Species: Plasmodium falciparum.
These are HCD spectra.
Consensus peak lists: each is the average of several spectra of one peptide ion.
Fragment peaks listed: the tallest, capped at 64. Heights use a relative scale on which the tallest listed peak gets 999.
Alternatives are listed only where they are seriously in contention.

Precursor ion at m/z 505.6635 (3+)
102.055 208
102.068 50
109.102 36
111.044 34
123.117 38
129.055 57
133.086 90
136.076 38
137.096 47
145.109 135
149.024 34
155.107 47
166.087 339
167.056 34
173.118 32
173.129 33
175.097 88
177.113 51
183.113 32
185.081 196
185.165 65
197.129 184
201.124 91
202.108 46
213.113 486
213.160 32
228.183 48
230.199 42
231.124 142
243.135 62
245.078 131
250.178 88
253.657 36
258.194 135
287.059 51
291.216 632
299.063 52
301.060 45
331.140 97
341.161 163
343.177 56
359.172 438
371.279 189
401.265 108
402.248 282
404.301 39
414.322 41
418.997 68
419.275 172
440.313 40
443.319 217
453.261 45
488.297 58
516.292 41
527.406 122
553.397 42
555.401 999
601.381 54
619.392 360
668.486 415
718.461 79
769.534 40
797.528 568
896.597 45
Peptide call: [iTRAQ4plex]-LIALLEVLSQK[iTRAQ4plex]
Probability: 99%
Next best: nothing close
Mods: an iTRAQ 4-plex tag on the N-terminus and an iTRAQ 4-plex tag on K11
Calculated mass: 1513.9687 Da
Bond coverage: 9 of 10
Residues whose order the peaks leave open: A3-L4
Annotated peaks:
102.06 → immonium E
145.11 → whole tag
173.13 → LS-CO internal
183.11 → LS-H2O internal
185.17 → VL-CO internal
201.12 → LS internal
213.16 → VL internal
230.20 → a1
243.14 → LE internal
253.66 → y3(2+)
258.19 → b1
291.22 → y1
371.28 → b2
401.27 → y2-H2O
402.25 → y2-NH3
414.32 → a3
419.28 → y2
488.30 → y3-H2O
527.41 → a4
555.40 → b4
601.38 → y4-H2O
619.39 → y4
668.49 → b5
718.46 → y5
769.53 → a6
797.53 → b6
896.60 → b7